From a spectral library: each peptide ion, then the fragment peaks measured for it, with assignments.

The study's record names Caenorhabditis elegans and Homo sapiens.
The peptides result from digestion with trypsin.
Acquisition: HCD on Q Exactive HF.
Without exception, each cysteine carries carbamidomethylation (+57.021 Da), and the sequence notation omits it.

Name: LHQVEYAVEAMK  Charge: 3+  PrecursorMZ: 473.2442
101.072 [4.21] = imm Q | 102.056 [20.89] = imm E | 104.054 [6.16] = imm M |
110.072 [40.38] = imm H | 119.050 [3.74] | 120.081 [46.61] |
129.103 [40.99] = y1-18 | 130.050 [8.23] | 130.086 [28.17] = y1-17 |
136.076 [100.00] = imm Y | 143.118 [10.51] = int(AV-28) | 144.084 [4.12] |
147.113 [50.73] = y1 | 157.134 [5.38] | 166.061 [5.79] |
166.086 [9.99] | 171.113 [11.90] = int(AV) | 173.129 [6.32] |
175.119 [9.69] | 183.113 [5.70] | 201.087 [7.47] = int(EA) |
201.124 [9.81] = int(VE-28) | 207.113 [4.73] = int(YA-28) | 217.133 [4.15] |
225.645 [11.50] | 229.119 [11.56] = int(VE) | 234.145 [8.74] |
235.109 [5.01] = int(YA) | 247.109 [5.33] | 249.161 [5.05] |
251.150 [32.93] = b2 | 260.197 [6.38] | 266.126 [6.37] = int(HQ) |
278.154 [18.76] = y2 | 285.134 [6.30] | 288.203 [10.44] |
293.113 [4.56] = int(EY) | 300.156 [21.96] = int(AVE) | 315.145 [3.78] |
324.146 [5.92] | 343.173 [12.29] | 349.190 [22.68] = y3 |
357.175 [5.51] = int(QVE) | 371.193 [6.09] = int(AVEA) | 379.209 [38.09] = b3 |
393.189 [5.54] | 398.180 [10.61] | 415.165 [4.94] |
416.709 [5.27] | 460.220 [8.65] = y4-18 | 478.232 [17.08] = y4 |
478.289 [7.28] | 494.237 [3.82] = int(HQVE) | 544.208 [6.67] |
548.285 [10.52] | 577.301 [20.76] = y5 | 607.320 [22.28] = b5 |
615.245 [12.36] | 634.307 [6.46] | 648.341 [16.41] = y6 |
669.408 [8.29] | 685.341 [5.45] | 770.385 [4.71] = b6 |
811.401 [6.99] = y7
Reliability: confident

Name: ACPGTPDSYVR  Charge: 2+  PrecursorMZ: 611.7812
86.097 [100.00] | 87.080 [7.83] | 89.072 [39.50] |
100.088 [7.24] | 101.071 [15.22] | 102.055 [18.99] |
110.072 [35.79] | 115.087 [28.88] | 116.082 [7.70] |
120.081 [19.60] | 127.087 [9.69] | 128.082 [10.96] |
129.066 [8.37] | 129.102 [41.99] | 130.086 [20.48] |
131.118 [9.50] | 136.076 [42.29] = imm Y | 143.082 [15.77] |
147.113 [42.63] | 152.070 [11.83] | 155.082 [26.98] |
157.097 [6.99] | 158.092 [12.66] = y1-17 | 159.077 [9.06] |
159.101 [12.34] | 169.098 [7.65] | 169.134 [54.39] |
173.092 [9.27] | 175.119 [48.66] = y1 | 185.092 [11.54] |
185.165 [6.99] | 187.072 [8.65] | 187.144 [8.29] |
201.087 [7.23] | 201.123 [13.10] | 203.103 [8.56] |
204.081 [19.79] = a2 | 212.104 [9.36] | 213.033 [45.21] |
213.087 [7.50] | 215.049 [24.91] | 215.140 [8.08] |
217.082 [7.08] | 228.135 [9.45] | 232.075 [22.78] = b2 |
242.150 [13.07] | 244.166 [12.34] | 249.159 [14.72] |
256.129 [25.71] = int(PGT) | 288.203 [66.80] | 368.682 [12.49] = y6^2 |
410.204 [14.29] = y7-18^2 | 487.246 [11.91] = y9-18^2 | 489.258 [16.26] |
496.248 [17.69] = y9^2 | 496.739 [7.59] | 505.253 [13.48] |
524.286 [26.49] = y4 | 573.276 [14.79] | 690.307 [15.15] |
736.364 [41.48] = y6 | 837.412 [7.71] = y7 | 894.439 [14.65] = y8 |
991.485 [64.36] = y9
Reliability: confident

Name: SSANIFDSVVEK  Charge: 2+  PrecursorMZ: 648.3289
101.071 [53.86] | 102.056 [42.85] = imm E | 110.072 [39.89] |
120.081 [77.15] = imm F | 129.066 [23.44] | 129.103 [64.40] = y1-18 |
130.087 [40.67] = y1-17 | 131.082 [23.33] | 136.076 [100.00] |
143.119 [19.31] | 147.077 [29.69] = a2 | 147.113 [83.59] = y1 |
157.061 [38.96] = b2-18 | 159.077 [17.16] | 171.113 [15.71] |
173.129 [17.25] | 175.072 [47.63] = b2 | 175.120 [42.38] |
180.102 [21.07] | 183.076 [17.16] | 183.113 [17.87] |
185.165 [87.11] | 186.088 [34.99] | 187.108 [23.08] |
200.104 [17.20] | 200.139 [27.00] | 201.124 [22.91] |
213.160 [36.69] | 215.139 [21.50] | 228.098 [42.36] = b3-18 |
228.135 [16.71] | 237.123 [22.49] | 243.134 [15.95] |
244.165 [29.13] | 245.076 [18.69] | 251.102 [19.90] |
258.144 [23.82] = y2-18 | 276.157 [26.54] = y2 | 278.153 [29.03] |
305.177 [29.44] | 313.691 [16.67] | 315.128 [17.83] |
344.145 [25.20] | 360.151 [37.43] = b4 | 369.201 [21.69] |
375.225 [33.52] = y3 | 398.252 [21.11] | 413.729 [14.87] |
428.214 [16.06] | 446.260 [15.93] | 448.259 [29.74] |
526.310 [23.39] | 547.332 [18.59] | 561.330 [23.35] = y5 |
627.356 [14.97] | 676.358 [36.43] = y6 | 755.422 [28.08] |
798.458 [15.33] | 823.422 [86.33] = y7 | 826.458 [18.74] |
890.461 [23.84] | 936.504 [19.14] = y8 | 954.519 [17.29] |
1082.514 [17.26]
Reliability: confident

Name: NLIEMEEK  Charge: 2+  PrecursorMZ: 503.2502
70.066 [31.59] | 72.081 [30.88] | 74.061 [6.68] |
84.045 [17.57] = imm E-18 | 84.081 [18.58] = imm K-17 | 86.097 [77.83] = imm L/I |
87.056 [7.83] = a1 | 88.040 [27.10] | 101.071 [7.76] |
102.055 [30.10] = imm E | 110.072 [16.39] | 120.081 [91.55] |
129.102 [31.62] = y1-18 | 130.087 [16.59] = y1-17 | 136.076 [25.24] |
143.118 [14.86] | 147.113 [25.93] = y1 | 155.118 [13.59] |
159.113 [15.06] | 171.113 [24.61] | 173.092 [8.84] |
173.129 [19.98] | 175.119 [17.36] | 181.061 [27.86] |
183.113 [22.92] | 187.107 [9.17] | 187.144 [12.00] |
197.128 [9.68] | 199.072 [18.88] | 199.180 [6.80] |
200.140 [76.86] = a2 | 201.124 [32.76] | 210.049 [6.78] |
215.140 [18.53] | 217.082 [100.00] | 219.113 [6.74] |
228.134 [19.41] = b2 | 235.107 [7.13] | 243.134 [13.11] |
244.095 [6.71] | 245.077 [77.20] | 254.149 [27.64] |
258.145 [12.92] = y2-18 | 263.103 [17.24] | 272.164 [21.57] |
276.156 [13.66] = y2 | 325.225 [10.28] | 353.219 [11.14] |
371.240 [15.86] | 381.220 [21.00] | 383.238 [10.97] |
387.187 [8.76] = y3-18 | 390.132 [7.18] = int(EME) | 400.267 [58.30] |
486.270 [12.52] | 499.335 [57.47] | 536.237 [10.13] = y4 |
614.363 [53.22] | 633.340 [11.15] | 635.355 [11.63] |
647.266 [6.76] = y5-18 | 665.283 [18.65] = y5 | 761.433 [43.63] |
778.369 [15.50] = y6
Reliability: confident

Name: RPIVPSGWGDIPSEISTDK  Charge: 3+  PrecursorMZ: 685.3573
143.118 [5.28] | 147.113 [15.88] = y1 | 157.097 [5.26] = int(PS-28) |
157.133 [8.34] | 159.092 [40.65] = imm W | 169.134 [27.61] = int(VP-28) |
171.113 [5.73] | 173.128 [7.89] = int(IS-28) | 175.119 [10.86] = b3-18^2 |
183.111 [7.18] = int(IS-18) | 183.149 [6.32] = int(PI-28) | 185.092 [10.42] = int(PS) |
185.128 [5.11] | 187.087 [5.33] | 187.108 [4.95] |
197.129 [47.22] = int(VP) | 200.139 [4.86] | 201.123 [17.88] = int(IS) |
211.143 [6.73] = int(PI) | 215.139 [5.54] | 219.149 [21.73] |
228.134 [9.31] | 243.094 [10.39] | 244.107 [4.75] = int(GW) |
247.144 [30.81] | 258.145 [4.89] | 260.196 [4.94] |
262.140 [5.63] = y2 | 296.124 [6.92] = int(PSE-18) | 314.136 [14.42] = int(PSE) |
342.163 [13.85] | 344.197 [58.84] | 345.213 [7.15] |
363.186 [7.42] = y3 | 367.247 [6.93] = b3 | 415.271 [11.77] |
427.219 [7.95] = int(IPSE) | 438.321 [10.64] = a4 | 438.719 [30.52] = y8^2 |
443.266 [9.90] | 447.253 [4.75] = b8^2 | 450.220 [21.79] = y4 |
466.314 [41.38] = b4 | 475.761 [4.68] = b9^2 | 489.233 [21.69] |
533.277 [5.89] = b10^2 | 563.304 [11.82] = y5 | 600.241 [18.40] = int(PSGWGD) |
650.410 [8.83] | 692.348 [9.11] = y6 | 707.421 [41.38] = b7 |
730.320 [8.21] | 779.380 [18.09] = y7 | 821.450 [4.90] |
858.423 [5.38] = y8-18 | 865.501 [5.96] = a8 | 876.432 [90.04] = y8 |
893.499 [6.95] = b8 | 950.512 [4.93] | 989.505 [6.26] |
1048.518 [6.77] = b10-17 | 1065.549 [100.00] = b10 | 1161.576 [8.25] |
1178.628 [6.89] = b11
Reliability: confident

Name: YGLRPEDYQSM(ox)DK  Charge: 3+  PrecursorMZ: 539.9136
112.113 [2.73] | 119.049 [9.37] | 120.081 [3.77] |
129.103 [12.66] = y1-18 | 130.066 [3.14] | 130.086 [8.42] = y1-17 |
131.061 [8.26] | 133.076 [5.54] | 136.076 [100.00] = imm Y |
143.118 [5.10] | 147.044 [9.72] | 147.113 [14.42] = y1 |
148.076 [2.37] | 155.082 [3.76] | 157.134 [3.16] |
169.134 [5.37] | 171.113 [2.73] | 175.119 [6.73] |
187.144 [2.57] | 193.098 [3.84] = a2 | 197.129 [4.77] |
199.108 [2.78] | 201.124 [2.80] | 213.033 [8.98] |
221.093 [3.93] = b2 | 226.119 [3.38] | 227.102 [4.83] |
254.151 [2.69] | 256.165 [2.53] | 262.140 [8.51] = y2 |
263.131 [2.64] | 264.132 [3.55] | 313.187 [5.16] |
327.214 [5.02] = int(GLR) | 328.096 [2.55] | 340.148 [25.32] |
345.179 [3.56] = y3-64 | 370.687 [4.04] | 382.208 [2.94] |
382.711 [8.17] | 409.178 [2.66] = y3 | 431.743 [4.27] |
432.256 [12.16] | 432.746 [14.95] | 433.248 [20.63] |
483.739 [2.93] | 496.207 [8.14] = y4 | 543.242 [5.10] |
607.238 [3.60] = y5-17 | 624.273 [2.35] = y5 | 667.335 [4.42] |
668.340 [11.82] | 669.352 [2.75] | 686.835 [2.97] |
687.321 [4.20] | 695.834 [23.83] = y12-64^2 | 719.328 [2.99] = y12-17^2 |
723.326 [3.53] | 727.834 [13.50] = y12^2 | 740.366 [3.97] |
787.337 [2.49] = y6 | 831.401 [15.06] = b7 | 959.463 [3.20] |
1064.460 [2.58] = y9-64
Reliability: confident